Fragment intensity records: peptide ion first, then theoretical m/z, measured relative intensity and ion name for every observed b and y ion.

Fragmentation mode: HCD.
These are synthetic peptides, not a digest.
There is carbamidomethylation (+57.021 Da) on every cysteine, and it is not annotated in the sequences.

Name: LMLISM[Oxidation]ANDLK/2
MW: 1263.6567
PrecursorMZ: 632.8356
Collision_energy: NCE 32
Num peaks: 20
147.1128 7 y1
245.1318 100 b2
260.1969 10 y2
358.2159 35 b3
375.2238 4 y3
397.6893 2 y7++
454.2313 3 y8++
471.3000 2 b4
489.2667 6 y4
510.7733 3 y9++
560.3038 11 y5
576.2936 1 y10++
707.3392 9 y6
794.3713 70 y7
890.4474 2 b8
907.4553 35 y8
1005.4744 1 b9
1020.5394 36 y9
1118.5585 1 b10
1151.5798 4 y10

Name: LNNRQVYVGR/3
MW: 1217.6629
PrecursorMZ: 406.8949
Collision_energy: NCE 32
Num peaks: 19
166.1080 1 y3++
175.1190 22 y1
228.1343 5 b2
232.1404 18 y2
247.6397 1 y4++
249.6428 3 b4++
313.6721 2 b5++
331.2088 33 y3
363.2063 1 b6++
439.2538 5 y7++
494.2722 50 y4
496.2752 38 y8++
498.2783 11 b4
553.2967 100 y9++
593.3406 11 y5
626.3369 12 b5
721.3992 9 y6
725.4053 5 b6
888.4686 1 b7

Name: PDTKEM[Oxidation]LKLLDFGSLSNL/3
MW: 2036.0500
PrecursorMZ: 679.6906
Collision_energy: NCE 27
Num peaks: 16
132.1019 35 y1
213.0870 10 b2
246.1448 45 y2
333.1768 17 y3
442.2296 4 b4
590.3144 5 y6
593.3311 5 b10++
650.8445 16 b11++
724.3787 16 b12++
752.8895 17 b13++
796.4055 100 b14++
852.9475 46 b15++
896.4635 47 b16++
953.4850 25 b17++
1072.5707 6 b9
1300.6818 5 b11

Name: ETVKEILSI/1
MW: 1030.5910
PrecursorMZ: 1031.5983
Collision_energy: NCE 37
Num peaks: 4
231.0975 40 b2
458.2609 17 b4
587.3035 100 b5
700.3876 18 b6

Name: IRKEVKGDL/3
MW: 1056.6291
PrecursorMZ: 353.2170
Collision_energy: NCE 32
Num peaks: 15
132.1019 48 y1
247.1288 9 y2
264.1686 26 b4++
270.1924 31 b2
313.7029 10 b5++
377.7503 39 b6++
398.2874 53 b3
406.2610 38 b7++
432.2453 30 y4
463.7745 59 b8++
472.7798 45 y8++
527.3300 100 b4
531.3137 11 y5
626.3984 46 b5
754.4934 11 b6

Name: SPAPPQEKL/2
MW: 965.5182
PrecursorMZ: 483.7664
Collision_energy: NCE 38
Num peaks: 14
132.1019 3 y1
185.0921 66 b2
256.1292 21 b3
260.1969 9 y2
307.6790 4 y5++
353.1819 2 b4
356.2054 25 y6++
389.2395 6 y3
440.2504 1 y8++
517.2980 4 y4
614.3508 40 y5
707.3359 1 b7
711.4036 100 y6
782.4407 13 y7

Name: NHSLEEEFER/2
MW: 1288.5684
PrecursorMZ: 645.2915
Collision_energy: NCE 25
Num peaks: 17
175.1190 8 y1
252.1091 100 b2
304.1616 1 y2
339.1411 17 b3
451.2299 6 y3
452.2252 6 b4
580.2725 7 y4
581.2678 6 b5
588.2700 38 y9++
709.3151 12 y5
710.3104 5 b6
838.3577 19 y6
839.3530 8 b7
951.4418 29 y7
986.4214 1 b8
1038.4739 88 y8
1115.4640 2 b9

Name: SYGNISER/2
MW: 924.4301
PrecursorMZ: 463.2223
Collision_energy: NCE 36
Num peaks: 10
175.1190 28 y1
251.1026 9 b2
304.1616 4 y2
308.1241 4 b3
391.1936 25 y3
422.1670 1 b4
504.2776 14 y4
618.3206 12 y5
675.3420 100 y6
838.4053 3 y7

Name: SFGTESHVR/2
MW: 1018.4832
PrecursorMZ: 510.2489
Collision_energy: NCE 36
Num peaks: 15
175.1190 16 y1
235.1077 17 b2
249.6428 1 y4++
274.1874 7 y2
292.1292 5 b3
314.1641 1 y5++
364.6879 4 y6++
393.1987 6 y7++
411.2463 8 y3
466.7329 3 y8++
498.2783 31 y4
627.3209 21 y5
728.3686 15 y6
785.3900 100 y7
932.4584 2 y8

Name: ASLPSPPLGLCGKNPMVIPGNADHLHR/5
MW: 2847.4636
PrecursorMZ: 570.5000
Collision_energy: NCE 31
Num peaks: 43
159.0764 3 b2
175.1190 7 y1
272.1605 1 b3
281.6641 3 y4++
312.1779 6 y2
339.1775 1 y5++
339.5055 11 y9+++
369.2133 1 b4
374.6961 1 y6++
377.2002 1 y10+++
425.2619 4 y3
431.7176 3 y7++
456.2453 2 b5
460.2283 8 y8++
486.2541 5 y13+++
508.7547 100 y9++
524.2684 1 y14+++
553.2980 3 b6
562.3209 12 y4
565.2967 13 y10++
614.8309 5 y11++
639.3174 2 y17+++
639.8474 2 b13++
650.3508 1 b7
677.3478 6 y5
680.3511 2 y12++
696.0193 2 y19+++
696.8688 4 b14++
728.8775 6 y13++
745.3952 1 b15++
748.3849 3 y6
766.0649 1 y21+++
785.8990 1 y14++
798.4158 2 y22+++
810.9155 1 b16++
820.4564 2 b9
827.4265 1 y23+++
862.4278 2 y7
919.4493 7 y8
958.4725 1 y17++
1016.5021 26 y9
1129.5861 2 y10
1228.6545 1 y11

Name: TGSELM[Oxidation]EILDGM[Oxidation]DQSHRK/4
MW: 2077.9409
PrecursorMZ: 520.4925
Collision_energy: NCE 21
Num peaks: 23
147.1128 1 y1
159.0764 3 b2
246.1084 1 b3
328.1854 1 y5++
363.8296 1 y9+++
375.1510 2 b4
401.5243 7 y10+++
487.7273 9 y8++
488.2351 14 b5
531.2449 4 y13+++
545.2407 41 y9++
568.9396 2 y14+++
601.7828 100 y10++
611.9539 1 y15+++
635.2705 4 b6
640.9645 3 y16+++
655.3634 1 y5
658.3248 13 y11++
659.9717 1 y17+++
722.8461 21 y12++
764.3131 22 b7
796.3638 1 y13++
877.3972 7 b8

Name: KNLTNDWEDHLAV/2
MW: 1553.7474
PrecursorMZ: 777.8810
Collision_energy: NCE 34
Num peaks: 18
118.0863 13 y1
189.1234 17 y2
243.1452 17 b2
356.2292 17 b3
439.2664 26 y4
457.2769 15 b4
501.2380 12 b8++
554.2933 7 y5
627.2809 100 b10++
683.8229 20 b11++
686.3468 27 b6
869.4152 13 y7
984.4421 10 y8
1001.4687 21 b8
1098.4851 18 y9
1116.4956 94 b9
1199.5327 14 y10
1253.5546 15 b10

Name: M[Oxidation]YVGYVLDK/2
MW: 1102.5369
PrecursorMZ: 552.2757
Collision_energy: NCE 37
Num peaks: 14
147.1128 54 y1
262.1397 93 y2
311.1060 55 b2
319.1814 3 y5++
375.2238 90 y3
410.1744 40 b3
467.1959 3 b4
474.2922 42 y4
630.2592 3 b5
637.3555 19 y5
694.3770 100 y6
729.3276 1 b6
793.4454 55 y7
956.5088 12 y8